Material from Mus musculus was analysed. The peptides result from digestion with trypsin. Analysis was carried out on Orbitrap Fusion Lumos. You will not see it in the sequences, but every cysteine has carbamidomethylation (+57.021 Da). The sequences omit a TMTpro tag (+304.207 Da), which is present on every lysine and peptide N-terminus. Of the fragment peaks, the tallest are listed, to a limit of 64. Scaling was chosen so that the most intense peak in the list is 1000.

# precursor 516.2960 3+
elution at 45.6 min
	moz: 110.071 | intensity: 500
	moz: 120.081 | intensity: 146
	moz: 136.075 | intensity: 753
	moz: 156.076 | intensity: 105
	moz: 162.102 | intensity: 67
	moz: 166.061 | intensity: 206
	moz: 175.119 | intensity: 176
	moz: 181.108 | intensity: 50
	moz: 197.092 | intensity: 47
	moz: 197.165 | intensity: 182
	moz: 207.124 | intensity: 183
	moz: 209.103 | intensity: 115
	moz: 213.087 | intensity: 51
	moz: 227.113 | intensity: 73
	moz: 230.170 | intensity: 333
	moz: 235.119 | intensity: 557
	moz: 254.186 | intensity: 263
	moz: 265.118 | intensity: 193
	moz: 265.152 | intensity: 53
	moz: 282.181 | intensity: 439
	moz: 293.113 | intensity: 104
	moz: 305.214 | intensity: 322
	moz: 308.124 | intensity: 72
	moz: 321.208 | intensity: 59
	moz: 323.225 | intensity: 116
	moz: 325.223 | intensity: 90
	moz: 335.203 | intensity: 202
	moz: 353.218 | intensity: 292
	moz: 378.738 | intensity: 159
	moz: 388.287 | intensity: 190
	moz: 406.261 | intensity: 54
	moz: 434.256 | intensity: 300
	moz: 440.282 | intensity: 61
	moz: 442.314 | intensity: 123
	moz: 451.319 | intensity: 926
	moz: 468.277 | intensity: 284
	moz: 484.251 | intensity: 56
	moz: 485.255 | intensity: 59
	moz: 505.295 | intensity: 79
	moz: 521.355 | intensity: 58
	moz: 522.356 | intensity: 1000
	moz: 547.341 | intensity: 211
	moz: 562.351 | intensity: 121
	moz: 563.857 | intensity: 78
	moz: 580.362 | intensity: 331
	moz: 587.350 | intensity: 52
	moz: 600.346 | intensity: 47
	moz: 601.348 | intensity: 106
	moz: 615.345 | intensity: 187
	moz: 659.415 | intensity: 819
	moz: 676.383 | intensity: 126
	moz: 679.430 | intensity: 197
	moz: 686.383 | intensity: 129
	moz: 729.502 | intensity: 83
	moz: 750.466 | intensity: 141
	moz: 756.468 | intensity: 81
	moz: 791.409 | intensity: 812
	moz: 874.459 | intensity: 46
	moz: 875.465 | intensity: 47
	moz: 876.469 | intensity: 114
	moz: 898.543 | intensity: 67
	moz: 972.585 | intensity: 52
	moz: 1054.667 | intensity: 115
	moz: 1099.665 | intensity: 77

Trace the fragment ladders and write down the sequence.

The precursor ion (m/z 516.2960, charge 3+) has a neutral mass of 1545.866 Da.

Here is the y series, read from the C-terminus and starting from water plus a proton (19.018):
y1 451.319: +432.301 = K(+304.21)
y2 522.356: +71.037 = A
y3 659.415: +137.059 = H
y4 756.468: +97.053 = P
Remaining mass between the last y ion and MH+: 790.41 = a gap, not read here

From the N-terminus, the b series, with one proton (1.007) as its origin:
b1 434.256: +433.249 = E with the terminal +304.21
b2 547.341: +113.085 = L/I
b3 676.383: +129.042 = E
b4 791.409: +115.026 = D

The match is the peptide ELEDPHAK. Its calculated mass is 1545.865 Da. The ladders do not distinguish L from I.

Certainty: confident, 99%
Peak assignments:
y2: 522.356
y1: 451.319
y3: 659.415
b4: 791.409
H immonium: 110.071
tag ion: 305.214
b1: 434.256
b2: 547.341
y4^2: 378.738
b3: 676.383
y4: 756.468
a1: 406.261